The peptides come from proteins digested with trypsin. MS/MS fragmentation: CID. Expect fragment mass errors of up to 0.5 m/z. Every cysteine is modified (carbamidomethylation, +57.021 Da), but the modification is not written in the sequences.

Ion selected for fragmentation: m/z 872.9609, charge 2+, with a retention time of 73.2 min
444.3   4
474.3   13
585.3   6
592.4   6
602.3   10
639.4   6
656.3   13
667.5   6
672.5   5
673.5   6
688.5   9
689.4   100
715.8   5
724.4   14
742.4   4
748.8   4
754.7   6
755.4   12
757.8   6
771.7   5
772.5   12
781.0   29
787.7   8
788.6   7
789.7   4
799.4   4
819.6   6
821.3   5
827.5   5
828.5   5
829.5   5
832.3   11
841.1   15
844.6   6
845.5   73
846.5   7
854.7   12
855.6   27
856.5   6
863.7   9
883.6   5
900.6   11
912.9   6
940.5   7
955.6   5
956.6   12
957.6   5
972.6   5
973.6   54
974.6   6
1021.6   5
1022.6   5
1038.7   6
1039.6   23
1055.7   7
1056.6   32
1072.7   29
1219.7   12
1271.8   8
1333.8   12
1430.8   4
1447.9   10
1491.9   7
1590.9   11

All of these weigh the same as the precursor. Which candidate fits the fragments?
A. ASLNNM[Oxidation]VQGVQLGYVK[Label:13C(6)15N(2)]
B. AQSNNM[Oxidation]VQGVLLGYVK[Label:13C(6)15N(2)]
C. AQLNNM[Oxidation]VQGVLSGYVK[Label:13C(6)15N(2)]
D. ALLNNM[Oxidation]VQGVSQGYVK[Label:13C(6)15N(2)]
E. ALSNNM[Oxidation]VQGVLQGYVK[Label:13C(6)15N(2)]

D, ALLNNM[Oxidation]VQGVSQGYVK[Label:13C(6)15N(2)].

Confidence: 99%
Peak labels:
  474.3 y4
  602.3 y5
  689.4 y6
  845.5 y8
  973.6 y9
  1072.7 y10
  1219.7 y11
  1333.8 y12
  667.5 y12^2+
  1447.9 y13
  724.4 y13^2+
  781.0 y14^2+
  673.5 b6
  772.5 b7
  900.6 b8
  957.6 b9
  1056.6 b10
  1271.8 b12
  1491.9 b14
  1590.9 b15
  585.3 y5-NH3
  827.5 y8-H2O
  955.6 y9-H2O
  956.6 y9-NH3
  1055.7 y10-NH3
  1430.8 y13-NH3
  656.3 b6-NH3
  755.4 b7-NH3
  883.6 b8-NH3
  940.5 b9-NH3
  1038.7 b10-H2O
  1039.6 b10-NH3
  846.5 y8 isotope
  974.6 y9 isotope